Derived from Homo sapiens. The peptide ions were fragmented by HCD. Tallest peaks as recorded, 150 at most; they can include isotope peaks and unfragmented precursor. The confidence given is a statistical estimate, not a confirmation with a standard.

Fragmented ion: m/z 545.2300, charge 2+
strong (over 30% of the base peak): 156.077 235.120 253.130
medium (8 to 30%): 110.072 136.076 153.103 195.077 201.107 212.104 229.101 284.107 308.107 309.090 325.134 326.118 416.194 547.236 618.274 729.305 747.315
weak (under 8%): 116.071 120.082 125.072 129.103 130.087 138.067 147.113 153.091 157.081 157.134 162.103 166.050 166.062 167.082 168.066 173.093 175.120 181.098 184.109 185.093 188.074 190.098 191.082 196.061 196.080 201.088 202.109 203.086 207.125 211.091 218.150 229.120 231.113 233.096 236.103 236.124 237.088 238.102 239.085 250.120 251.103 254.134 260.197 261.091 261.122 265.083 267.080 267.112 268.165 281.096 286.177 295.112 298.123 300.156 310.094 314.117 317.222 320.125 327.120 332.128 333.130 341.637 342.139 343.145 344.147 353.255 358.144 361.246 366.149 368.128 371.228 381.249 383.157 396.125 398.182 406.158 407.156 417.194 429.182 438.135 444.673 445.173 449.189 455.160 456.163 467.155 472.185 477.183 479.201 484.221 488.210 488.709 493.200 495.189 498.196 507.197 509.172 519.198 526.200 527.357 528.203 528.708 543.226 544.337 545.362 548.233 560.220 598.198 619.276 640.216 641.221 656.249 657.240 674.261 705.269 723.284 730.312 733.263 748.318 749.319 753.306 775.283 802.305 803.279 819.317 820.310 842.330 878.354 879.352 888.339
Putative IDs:
  NPMEAMYPH (near certain)
Precursor error: +3.2 ppm | Matched intensity: 69% | Backbone bonds with an ion: 8 of 8 | Observed mass: 1088.445 Da | Order not fixed by the main ion series: none
Interpreted peaks:
110.072,H immonium
136.076,Y immonium
138.067,y1-H2O
156.077,y1
157.081,y1 isotope
173.093,internal EA-CO
184.109,a2
195.077,b2-NH3
196.080,b2-NH3 isotope
201.088,internal EA
201.107,internal PM-CO
202.109,internal PM-CO isotope
203.086,internal AM
212.104,b2
229.101,internal PM
233.096,internal ME-CO
235.120,y2-H2O
236.124,y2-H2O isotope
253.130,y2
254.134,y2 isotope
261.091,internal ME
261.122,internal YP
295.112,internal MY
314.117,internal MEA-H2O
325.134,b3-H2O
326.118,b3-NH3
327.120,b3-NH3 isotope
332.128,internal MEA
333.130,internal MEA isotope
343.145,b3
344.147,b3 isotope
358.144,internal PME
366.149,internal AMY
398.182,y3-H2O
416.194,y3
417.194,y3 isotope
429.182,internal PMEA
455.160,b4-NH3
456.163,b4-NH3 isotope
472.185,b4
479.201,y8-H2O^2+
488.210,y8^2+
488.709,y8^2+ isotope
495.189,internal EAMY
526.200,b5-NH3
543.226,b5
547.236,y4
560.220,internal PMEAM
618.274,y5
619.276,y5 isotope
656.249,b6-H2O
657.240,b6-NH3
674.261,b6
723.284,internal PMEAMY
729.305,y6-H2O
730.312,y6-H2O isotope
747.315,y6
748.318,y6 isotope
749.319,y6 2nd isotope
819.317,b7-H2O
820.310,b7-NH3
878.354,y7
879.352,y7 isotope